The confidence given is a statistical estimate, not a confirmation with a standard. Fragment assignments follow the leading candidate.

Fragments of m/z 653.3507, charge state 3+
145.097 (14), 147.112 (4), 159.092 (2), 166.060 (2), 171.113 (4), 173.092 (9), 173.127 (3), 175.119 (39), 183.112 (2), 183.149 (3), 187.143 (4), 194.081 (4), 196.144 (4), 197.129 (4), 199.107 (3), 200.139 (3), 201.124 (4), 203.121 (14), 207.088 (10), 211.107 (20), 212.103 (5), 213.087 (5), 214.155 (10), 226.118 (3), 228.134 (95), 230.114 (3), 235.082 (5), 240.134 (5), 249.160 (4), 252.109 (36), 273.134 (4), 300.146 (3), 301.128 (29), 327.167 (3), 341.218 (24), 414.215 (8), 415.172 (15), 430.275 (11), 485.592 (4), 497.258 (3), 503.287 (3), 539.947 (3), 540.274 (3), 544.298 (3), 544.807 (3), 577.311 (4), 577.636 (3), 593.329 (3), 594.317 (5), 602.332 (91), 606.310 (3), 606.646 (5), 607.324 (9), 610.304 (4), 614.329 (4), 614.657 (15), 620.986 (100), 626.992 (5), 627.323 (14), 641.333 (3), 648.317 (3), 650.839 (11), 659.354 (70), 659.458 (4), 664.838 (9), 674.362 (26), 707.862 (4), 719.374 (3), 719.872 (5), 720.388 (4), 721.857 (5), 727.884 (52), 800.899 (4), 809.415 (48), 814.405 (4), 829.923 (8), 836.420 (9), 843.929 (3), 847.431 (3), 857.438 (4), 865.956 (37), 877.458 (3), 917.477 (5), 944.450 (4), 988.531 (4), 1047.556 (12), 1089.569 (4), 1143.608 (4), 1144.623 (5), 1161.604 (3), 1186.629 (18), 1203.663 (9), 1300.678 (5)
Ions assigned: 175.119 = y1, 430.275 = y4, 503.287 = y9++, 1203.663 = y11, 602.332 = y11++, 659.354 = y12++, 727.884 = y13++, 809.415 = y14++, 539.947 = y14+++, 865.956 = y15++, 577.636 = y15+++, 228.134 = b2, 341.218 = b3, 988.531 = y9-NH3, 1089.569 = y10-NH3, 1186.629 = y11-NH3, 593.329 = y11-H2O++, 1300.678 = y12-NH3, 650.839 = y12-NH3++, 719.374 = y13-NH3++, 800.899 = y14-NH3++, 857.438 = y15-NH3++, 211.107 = b2-NH3, 200.139 = a2, 145.097 = int(TA-CO), 171.113 = int(PT-CO), 173.092 = int(TA), 199.107 = int(PT), 212.103 = int(NP), 252.109 = int(HN), 273.134 = int(YH-CO), 301.128 = int(YH), 414.215 = int(IYH), 415.172 = int(YHN), 719.872 = y13-NH3++ isotope
Peptide matches:
- VQIYHNPTANSFRVVGR, probability 99%
Molecular formula: C87H136N28O24
Theoretical neutral mass: 1957.0282 Da
Cleavages seen: 8 of 16

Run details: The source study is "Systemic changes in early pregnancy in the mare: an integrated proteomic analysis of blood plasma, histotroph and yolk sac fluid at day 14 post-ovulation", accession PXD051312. The sample was obtained from Equus caballus. Proteins were subjected to digestion with trypsin. For these spectra the fragmentation method was HCD.